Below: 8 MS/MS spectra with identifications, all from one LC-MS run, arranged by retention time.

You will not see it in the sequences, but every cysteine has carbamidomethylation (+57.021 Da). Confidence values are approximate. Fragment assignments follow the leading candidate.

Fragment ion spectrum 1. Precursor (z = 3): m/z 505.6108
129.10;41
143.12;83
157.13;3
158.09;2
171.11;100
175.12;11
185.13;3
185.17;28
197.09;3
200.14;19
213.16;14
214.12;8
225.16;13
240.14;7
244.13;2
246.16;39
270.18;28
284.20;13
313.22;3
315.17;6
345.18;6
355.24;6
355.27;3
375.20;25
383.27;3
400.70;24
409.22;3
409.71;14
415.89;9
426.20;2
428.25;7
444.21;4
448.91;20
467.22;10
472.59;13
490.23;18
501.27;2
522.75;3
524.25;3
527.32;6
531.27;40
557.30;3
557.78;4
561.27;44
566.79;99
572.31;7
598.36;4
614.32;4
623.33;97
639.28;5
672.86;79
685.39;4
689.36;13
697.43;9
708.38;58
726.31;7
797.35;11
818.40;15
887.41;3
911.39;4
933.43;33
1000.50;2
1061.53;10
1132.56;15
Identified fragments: {"y1+ +R": 175.12, "y2+ +A": 246.16, "y3+ +E": 375.20, "y4+ +D": 490.23, "y5+ +A": 561.27, "y6+ +K": 689.36, "y6++": 345.18, "y7+ +E": 818.40, "y7++": 409.71, "y8+ +D": 933.43, "y8++": 467.22, "y9+ +K": 1061.53, "y9++": 531.27, "y10+ +A": 1132.56, "y10++": 566.79, "y11++ +I": 623.33, "y11+++": 415.89, "y12++ +V": 672.86, "y12+++": 448.91, "y13++ +A": 708.38, "y13+++": 472.59, "b2+ +VA": 171.11, "b3+ +V": 270.18, "b4+ +I": 383.27, "b7+ +AKD": 697.43, "y1-NH3+": 158.09, "y7-H2O++": 400.70, "y9-NH3++": 522.75, "y10-H2O++": 557.78, "y11-H2O++": 614.32, "a2+": 143.12, "a4+": 355.27, "internal-IA-CO": 157.13, "internal-IA": 185.13, "internal-VI-CO": 185.17, "internal-AK": 200.14, "internal-VI": 213.16, "internal-KD": 244.13, "internal-AVI": 284.20, "internal-IAK": 313.22, "internal-AKD": 315.17, "internal-AVIA": 355.24, "internal-IAKD": 428.25, "internal-AKDE": 444.21, "internal-KDEK": 501.27}
ID: VAVIAKDEKADEAR
Est. probability: 0.99
Not ruled out: none
Calculated monoisotopic mass: 1513.8100 Da
Mass error: +0.4 ppm
Species: Sulfurospirillum multivorans

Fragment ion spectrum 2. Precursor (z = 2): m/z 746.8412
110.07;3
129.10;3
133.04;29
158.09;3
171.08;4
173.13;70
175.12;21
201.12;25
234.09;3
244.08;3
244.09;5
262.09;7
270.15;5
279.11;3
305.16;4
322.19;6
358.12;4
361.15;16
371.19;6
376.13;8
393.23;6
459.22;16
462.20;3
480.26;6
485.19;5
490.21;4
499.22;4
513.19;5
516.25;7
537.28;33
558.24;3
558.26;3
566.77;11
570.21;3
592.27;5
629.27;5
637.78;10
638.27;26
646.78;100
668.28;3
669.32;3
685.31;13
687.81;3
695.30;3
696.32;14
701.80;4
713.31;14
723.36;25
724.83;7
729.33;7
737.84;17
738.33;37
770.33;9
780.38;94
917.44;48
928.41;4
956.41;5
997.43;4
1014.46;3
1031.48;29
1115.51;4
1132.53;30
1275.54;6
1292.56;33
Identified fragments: {"y1+ +R": 175.12, "y2+ +F": 322.19, "y3+ +A": 393.23, "y4+ +S": 480.26, "y5+ +G": 537.28, "y6+ +W": 723.36, "y7+ +G": 780.38, "y8+ +H": 917.44, "y8++": 459.22, "y9+ +N": 1031.48, "y9++": 516.25, "y10+ +T": 1132.53, "y10++": 566.77, "y11+ +C": 1292.56, "y11++": 646.78, "y12++ +V": 696.32, "b2+ +TV": 201.12, "b3+ +C": 361.15, "b4+ +T": 462.20, "b6+ +NH": 713.31, "b7+ +G": 770.33, "b8+ +W": 956.41, "y1-NH3+": 158.09, "y2-NH3+": 305.16, "y9-NH3+": 1014.46, "y10-NH3+": 1115.51, "y10-NH3++": 558.26, "y11-NH3+": 1275.54, "y11-H2O++": 637.78, "y11-NH3++": 638.27, "y12-NH3++": 687.81, "b5-H2O+": 558.24, "b6-H2O+": 695.30, "a2+": 173.13, "a6+": 685.31, "a8+": 928.41, "precursor-H2O++": 737.84, "precursor-NH3++": 738.33, "internal-CT-CO": 234.09, "internal-CT-H2O": 244.08, "internal-CT": 262.09, "internal-CTN-H2O": 358.12, "internal-CTN": 376.13, "internal-CTNH": 513.19, "imm H": 110.07, "imm C(cam)": 133.04}
ID: TVCTNHGWGSAFR
Est. probability: 0.99
Not ruled out: none
Calculated monoisotopic mass: 1491.6677 Da
Mass error: +0.1 ppm
Species: Sulfurospirillum multivorans

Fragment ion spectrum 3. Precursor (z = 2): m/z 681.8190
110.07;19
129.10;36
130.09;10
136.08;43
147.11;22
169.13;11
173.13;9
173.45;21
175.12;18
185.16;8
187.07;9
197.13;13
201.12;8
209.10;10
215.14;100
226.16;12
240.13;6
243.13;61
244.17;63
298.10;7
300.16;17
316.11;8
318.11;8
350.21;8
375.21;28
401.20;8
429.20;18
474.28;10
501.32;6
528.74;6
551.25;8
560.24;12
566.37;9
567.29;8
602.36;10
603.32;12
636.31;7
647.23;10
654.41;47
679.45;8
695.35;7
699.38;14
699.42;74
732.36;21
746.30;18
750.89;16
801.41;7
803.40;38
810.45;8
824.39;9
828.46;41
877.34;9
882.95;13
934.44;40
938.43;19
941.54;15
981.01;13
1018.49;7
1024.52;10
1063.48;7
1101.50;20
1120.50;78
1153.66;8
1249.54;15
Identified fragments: {"y1+ +K": 147.11, "y2+ +P": 244.17, "y3+ +M": 375.21, "y4+ +V": 474.28, "y5+ +E": 603.32, "y6+ +E": 732.36, "y7+ +A": 803.40, "y8+ +M": 934.44, "y9+ +E": 1063.48, "y10+ +G": 1120.50, "y11+ +E": 1249.54, "b2+ +LE": 243.13, "b3+ +G": 300.16, "b4+ +E": 429.20, "b5+ +M": 560.24, "y1-H2O+": 129.10, "y1-NH3+": 130.09, "y2-H2O+": 226.16, "a2+": 215.14, "a4+": 401.20, "internal-EG": 187.07, "internal-EGE-H2O": 298.10, "internal-EGE": 316.11, "internal-GEM": 318.11}
ID: LEGEMAEEVMPK
Est. probability: 0.99
Not ruled out: none
Calculated monoisotopic mass: 1361.6207 Da
Mass error: +2.0 ppm
Species: Sulfurospirillum multivorans

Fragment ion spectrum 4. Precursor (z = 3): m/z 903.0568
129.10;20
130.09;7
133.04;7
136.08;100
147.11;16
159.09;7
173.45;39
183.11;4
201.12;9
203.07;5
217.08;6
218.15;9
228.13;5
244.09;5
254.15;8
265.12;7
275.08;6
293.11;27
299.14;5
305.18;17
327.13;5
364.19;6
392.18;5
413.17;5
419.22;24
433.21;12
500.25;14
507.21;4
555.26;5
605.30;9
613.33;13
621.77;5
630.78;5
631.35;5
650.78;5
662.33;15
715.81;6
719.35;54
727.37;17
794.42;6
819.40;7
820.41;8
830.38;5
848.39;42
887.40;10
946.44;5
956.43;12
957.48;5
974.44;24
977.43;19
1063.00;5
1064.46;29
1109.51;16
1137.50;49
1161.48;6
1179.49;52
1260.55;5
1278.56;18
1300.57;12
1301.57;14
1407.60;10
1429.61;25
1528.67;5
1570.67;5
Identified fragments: {"y1+ +K": 147.11, "y2+ +A": 218.15, "y3+ +S": 305.18, "y4+ +N": 419.22, "y5+ +W": 605.30, "y6+ +G": 662.33, "y7+ +G": 719.35, "y8+ +E": 848.39, "y9+ +E": 977.43, "y10+ +S": 1064.46, "y11+ +D": 1179.49, "y12+ +V": 1278.56, "y13+ +E": 1407.60, "y14+ +Y": 1570.67, "b4+": 500.25, "b5+ +I": 613.33, "b6+ +N": 727.37, "b6++": 364.19, "b7+ +C": 887.40, "b8+ +S": 974.44, "b9+ +Y": 1137.50, "b10+ +Y": 1300.57, "b10++": 650.78, "b11+ +E": 1429.61, "b12+ +V": 1528.67, "y1-H2O+": 129.10, "y1-NH3+": 130.09, "y2-NH3+": 201.12, "y8-H2O+": 830.38, "y11-H2O+": 1161.48, "y12-H2O+": 1260.55, "y12-H2O++": 630.78, "b8-H2O+": 956.43, "a8+": 946.44, "a9+": 1109.51, "internal-DS": 203.07, "internal-SE": 217.08, "internal-IN": 228.13, "internal-EGG": 244.09, "internal-YE-CO": 265.12, "internal-NC": 275.08, "internal-YE": 293.11, "internal-YY-CO": 299.14, "internal-YY": 327.13, "internal-YEV": 392.18, "internal-YEVD": 507.21, "imm C(cam)": 133.04, "imm Y": 136.08, "imm W": 159.09, "b10+ isotope": 1301.57}
ID: IRDDINCSYYEVDSEEGGWNSAK
Est. probability: 0.99
Not ruled out: none
Calculated monoisotopic mass: 2706.1504 Da
Mass error: -0.7 ppm
Species: Sulfurospirillum multivorans

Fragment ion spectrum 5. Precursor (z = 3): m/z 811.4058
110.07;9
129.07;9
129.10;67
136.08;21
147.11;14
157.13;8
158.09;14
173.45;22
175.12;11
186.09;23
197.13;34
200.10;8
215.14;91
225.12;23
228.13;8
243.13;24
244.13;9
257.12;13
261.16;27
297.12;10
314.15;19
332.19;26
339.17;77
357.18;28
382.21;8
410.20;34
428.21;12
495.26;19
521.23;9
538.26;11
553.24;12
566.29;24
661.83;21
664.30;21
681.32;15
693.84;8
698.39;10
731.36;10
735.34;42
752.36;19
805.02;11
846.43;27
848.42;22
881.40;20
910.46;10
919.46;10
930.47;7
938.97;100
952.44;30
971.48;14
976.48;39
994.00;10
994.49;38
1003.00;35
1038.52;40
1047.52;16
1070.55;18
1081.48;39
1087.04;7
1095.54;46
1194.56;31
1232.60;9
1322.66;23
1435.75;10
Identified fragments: {"y1+ +K": 147.11, "y2+ +N": 261.16, "y3+ +A": 332.19, "y4+ +Y": 495.26, "y5+ +A": 566.29, "y6+ +D": 681.32, "y7+ +A": 752.36, "y8+ +E": 881.40, "y9+ +A": 952.44, "y10+ +E": 1081.48, "y11+ +I": 1194.56, "y12+ +K": 1322.66, "y12++": 661.83, "y13+ +I": 1435.75, "y16++ +ANA": 846.43, "y17++ +Q": 910.46, "y18++ +G": 938.97, "y19++ +Q": 1003.00, "y20++ +A": 1038.52, "y21++ +N": 1095.54, "b2+ +EI": 243.13, "b3+ +N": 357.18, "b4+ +A": 428.21, "y1-H2O+": 129.10, "y2-NH3+": 244.13, "y18-NH3++": 930.47, "y19-H2O++": 994.00, "y19-NH3++": 994.49, "y21-NH3++": 1087.04, "b2-H2O+": 225.12, "b3-H2O+": 339.17, "b4-H2O+": 410.20, "b5-H2O+": 538.26, "a2+": 215.14, "internal-NA-CO": 158.09, "internal-NA": 186.09, "internal-AQ": 200.10, "internal-IN": 228.13, "internal-AQG": 257.12, "internal-NAQ": 314.15, "imm Y": 136.08}
ID: EINAQGQANAIKIEAEADAYANK
Est. probability: 0.99
Not ruled out: none
Calculated monoisotopic mass: 2431.1979 Da
Mass error: -1.0 ppm
Species: Sulfurospirillum multivorans

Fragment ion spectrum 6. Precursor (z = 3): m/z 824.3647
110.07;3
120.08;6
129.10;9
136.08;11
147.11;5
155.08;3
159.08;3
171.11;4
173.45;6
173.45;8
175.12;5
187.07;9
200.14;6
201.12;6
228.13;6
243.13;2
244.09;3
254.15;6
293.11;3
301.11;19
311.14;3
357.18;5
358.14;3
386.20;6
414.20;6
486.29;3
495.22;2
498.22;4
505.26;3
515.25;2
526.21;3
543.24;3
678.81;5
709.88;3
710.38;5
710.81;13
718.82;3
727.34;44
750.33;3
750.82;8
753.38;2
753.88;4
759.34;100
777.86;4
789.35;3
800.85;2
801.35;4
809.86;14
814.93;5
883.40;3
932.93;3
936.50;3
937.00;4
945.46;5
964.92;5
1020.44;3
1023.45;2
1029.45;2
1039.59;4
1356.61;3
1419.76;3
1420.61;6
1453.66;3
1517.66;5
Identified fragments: {"y1+ +R": 175.12, "y4+ +MAQ": 505.26, "y6+ +HM[Oxidation]": 789.35, "y8+ +SF": 1023.45, "y12+": 1420.61, "y12++": 710.81, "y13+ +P": 1517.66, "y13++": 759.34, "y14++ +T": 809.86, "y15++ +F": 883.40, "y16++ +Y": 964.92, "y17++ +E": 1029.45, "b2+ +GE": 187.07, "b3+ +N": 301.11, "b4+ +L": 414.20, "b5+ +E": 543.24, "y12-CH4SO+": 1356.61, "y12-CH4SO++": 678.81, "y13-CH4SO+": 1453.66, "y13-CH4SO++": 727.34, "y13-H2O++": 750.33, "y13-NH3++": 750.82, "y14-CH4SO++": 777.86, "y14-H2O++": 800.85, "y14-NH3++": 801.35, "y16-CH4SO++": 932.93, "y17-H2O++": 1020.44, "b5-NH3+": 526.21, "a2+": 159.08, "a4+": 386.20, "a5+": 515.25, "internal-NL-CO": 200.14, "internal-NL": 228.13, "internal-LE": 243.13, "internal-EN": 244.09, "internal-EY": 293.11, "internal-YF": 311.14, "internal-ENL": 357.18, "internal-PPNGE": 495.22, "imm H": 110.07, "imm F": 120.08, "imm Y": 136.08}
ID: GENLEYFTPPNGESFHM[Oxidation]MAQR
Est. probability: 0.95
Not ruled out: none
Calculated monoisotopic mass: 2470.0682 Da
Mass error: +1.7 ppm
Species: Sulfurospirillum multivorans

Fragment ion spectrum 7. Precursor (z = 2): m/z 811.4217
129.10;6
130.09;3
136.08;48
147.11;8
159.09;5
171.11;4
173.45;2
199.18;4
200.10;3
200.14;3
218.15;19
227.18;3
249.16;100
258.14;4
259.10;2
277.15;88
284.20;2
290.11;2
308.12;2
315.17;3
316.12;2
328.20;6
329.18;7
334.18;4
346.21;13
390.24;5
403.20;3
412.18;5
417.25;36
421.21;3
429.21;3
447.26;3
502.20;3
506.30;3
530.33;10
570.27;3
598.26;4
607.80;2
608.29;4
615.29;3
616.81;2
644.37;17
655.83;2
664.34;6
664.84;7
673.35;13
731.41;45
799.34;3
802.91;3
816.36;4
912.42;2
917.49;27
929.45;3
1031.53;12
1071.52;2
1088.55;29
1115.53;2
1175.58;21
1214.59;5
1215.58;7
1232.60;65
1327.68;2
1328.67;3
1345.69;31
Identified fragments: {"y1+ +K": 147.11, "y2+ +A": 218.15, "y3+ +Q": 346.21, "y4+ +A": 417.25, "y5+ +I": 530.33, "y6+ +N": 644.37, "y7+ +S": 731.41, "y8+ +W": 917.49, "y9+ +N": 1031.53, "y10+ +G": 1088.55, "y11+ +S": 1175.58, "y12+ +G": 1232.60, "y12++": 616.81, "y13+ +L": 1345.69, "y13++": 673.35, "b2+ +YL": 277.15, "b3+ +L": 390.24, "b4+ +G": 447.26, "y1-H2O+": 129.10, "y1-NH3+": 130.09, "y2-H2O+": 200.14, "y3-H2O+": 328.20, "y3-NH3+": 329.18, "y10-NH3+": 1071.52, "y12-H2O+": 1214.59, "y12-NH3+": 1215.58, "y12-H2O++": 607.80, "y12-NH3++": 608.29, "y13-H2O+": 1327.68, "y13-NH3+": 1328.67, "y13-H2O++": 664.34, "y13-NH3++": 664.84, "a2+": 249.16, "precursor-NH3++": 802.91, "internal-LG": 171.11, "internal-LL-CO": 199.18, "internal-AQ": 200.10, "internal-LL": 227.18, "internal-LGS": 258.14, "internal-SGN": 259.10, "internal-LLG": 284.20, "internal-SNI": 315.17, "internal-GSGN": 316.12, "internal-NWSN": 502.20, "imm Y": 136.08, "imm W": 159.09}
ID: YLLGSGNWSNIAQAK
Est. probability: 0.99
Not ruled out: none
Calculated monoisotopic mass: 1620.8260 Da
Mass error: +1.8 ppm
Species: Sulfurospirillum multivorans

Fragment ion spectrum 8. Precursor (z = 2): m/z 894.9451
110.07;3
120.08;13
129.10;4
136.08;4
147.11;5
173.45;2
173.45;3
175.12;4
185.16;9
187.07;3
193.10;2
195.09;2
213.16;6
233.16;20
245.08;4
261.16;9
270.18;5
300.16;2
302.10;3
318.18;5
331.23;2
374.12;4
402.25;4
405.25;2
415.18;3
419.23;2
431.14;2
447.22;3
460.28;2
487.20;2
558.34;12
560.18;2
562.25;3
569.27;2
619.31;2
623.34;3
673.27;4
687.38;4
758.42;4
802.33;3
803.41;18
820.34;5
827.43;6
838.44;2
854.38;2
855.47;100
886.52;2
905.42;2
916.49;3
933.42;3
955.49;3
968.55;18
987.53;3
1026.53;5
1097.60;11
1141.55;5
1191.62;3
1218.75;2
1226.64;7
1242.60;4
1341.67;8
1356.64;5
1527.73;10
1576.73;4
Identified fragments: {"y1+ +K": 147.11, "y3+ +AI": 331.23, "y4+ +E": 460.28, "y5+ +Y": 623.34, "y7+ +GF": 827.43, "y8+ +Q": 955.49, "y9+ +A": 1026.53, "y10+ +D": 1141.55, "y11+ +T": 1242.60, "y12+ +N": 1356.64, "y14+ +GY": 1576.73, "b2+ +VI": 213.16, "b3+ +G": 270.18, "y1-H2O+": 129.10, "a2+": 185.16, "imm F": 120.08, "imm Y": 136.08}
ID: VIGYNTDAQGFYEAIK
Est. probability: 0.99
Not ruled out: none
Calculated monoisotopic mass: 1787.8730 Da
Mass error: +1.5 ppm
Species: Sulfurospirillum multivorans
Likely interfering peptide: FLGEDEELPAEGVNIR (2+), giving y1+ 175.12, b2+ 261.16, b3+ 318.18, y3+ 402.25, b4+ 447.22, y5+ 558.34, b5+ 562.25, y6+ 687.38, y7+ 758.42, b7+ 820.34, y8+ 855.47, b8+ 933.42, y9+ 968.55, y10+ 1097.60, y11+ 1226.64, y12+ 1341.67, y14+ 1527.73

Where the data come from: Species listed for the study: Sulfurospirillum multivorans and Sulfurospirillum cavolei NBRC 109482. Conditions of this sample: material: cells; extract: crude extract, short SDS gel cleanup. For digestion, trypsin was used. The peptide ions were fragmented by HCD; the mass spectrometer was Orbitrap Fusion.